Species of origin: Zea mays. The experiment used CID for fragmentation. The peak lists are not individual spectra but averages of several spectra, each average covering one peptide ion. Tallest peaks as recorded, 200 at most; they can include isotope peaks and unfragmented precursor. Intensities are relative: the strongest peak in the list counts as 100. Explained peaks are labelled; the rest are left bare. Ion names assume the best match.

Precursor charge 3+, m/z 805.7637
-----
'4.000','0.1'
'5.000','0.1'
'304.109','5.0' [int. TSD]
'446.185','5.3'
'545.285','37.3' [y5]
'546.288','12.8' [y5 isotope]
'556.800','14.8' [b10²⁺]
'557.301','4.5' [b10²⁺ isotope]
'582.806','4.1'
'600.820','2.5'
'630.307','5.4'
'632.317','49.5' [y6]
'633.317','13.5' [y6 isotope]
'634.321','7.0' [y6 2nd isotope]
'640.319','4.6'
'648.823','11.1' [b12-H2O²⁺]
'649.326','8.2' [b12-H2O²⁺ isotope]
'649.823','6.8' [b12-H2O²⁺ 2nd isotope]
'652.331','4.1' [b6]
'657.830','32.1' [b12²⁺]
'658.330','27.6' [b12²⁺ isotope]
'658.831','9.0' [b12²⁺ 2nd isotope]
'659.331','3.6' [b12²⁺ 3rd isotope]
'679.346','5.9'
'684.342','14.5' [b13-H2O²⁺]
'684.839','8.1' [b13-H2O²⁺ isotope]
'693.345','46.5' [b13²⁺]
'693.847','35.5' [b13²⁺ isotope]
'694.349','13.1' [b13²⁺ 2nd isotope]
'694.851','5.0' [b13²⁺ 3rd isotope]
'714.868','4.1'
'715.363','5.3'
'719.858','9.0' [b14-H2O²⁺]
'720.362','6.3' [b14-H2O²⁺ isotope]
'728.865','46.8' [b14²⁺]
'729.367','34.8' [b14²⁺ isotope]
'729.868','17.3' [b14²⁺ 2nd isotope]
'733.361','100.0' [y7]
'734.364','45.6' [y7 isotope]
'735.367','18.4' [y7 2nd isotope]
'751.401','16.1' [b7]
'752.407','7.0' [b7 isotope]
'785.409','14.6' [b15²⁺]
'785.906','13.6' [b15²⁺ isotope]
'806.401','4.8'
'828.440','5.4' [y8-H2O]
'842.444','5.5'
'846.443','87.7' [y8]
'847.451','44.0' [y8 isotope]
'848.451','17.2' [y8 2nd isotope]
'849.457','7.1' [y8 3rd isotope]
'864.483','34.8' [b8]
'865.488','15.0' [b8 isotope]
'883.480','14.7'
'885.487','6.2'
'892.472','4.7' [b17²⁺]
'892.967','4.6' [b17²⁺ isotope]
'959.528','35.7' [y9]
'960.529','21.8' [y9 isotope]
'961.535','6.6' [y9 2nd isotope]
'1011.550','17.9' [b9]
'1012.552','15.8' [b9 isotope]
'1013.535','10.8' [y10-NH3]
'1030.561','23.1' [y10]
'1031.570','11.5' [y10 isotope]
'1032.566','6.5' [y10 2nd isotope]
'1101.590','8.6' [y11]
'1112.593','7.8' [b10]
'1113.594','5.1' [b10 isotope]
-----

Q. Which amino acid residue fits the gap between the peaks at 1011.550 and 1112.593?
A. The two peaks differ by 101.043; this matches threonine (T), residue mass 101.048.

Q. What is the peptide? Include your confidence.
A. NVLSHTVLFTSDAALLTSPETAK (confident)

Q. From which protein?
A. Peroxidase 2 (PER2, Q9FEQ8), residues 267 to 289.

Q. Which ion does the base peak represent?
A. The ion observed at m/z 733.361 is y7. It represents the last 7 residues (TSPETAK), charge 1+.

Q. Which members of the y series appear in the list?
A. y5, y6, y7, y8, y9, y10 and y11.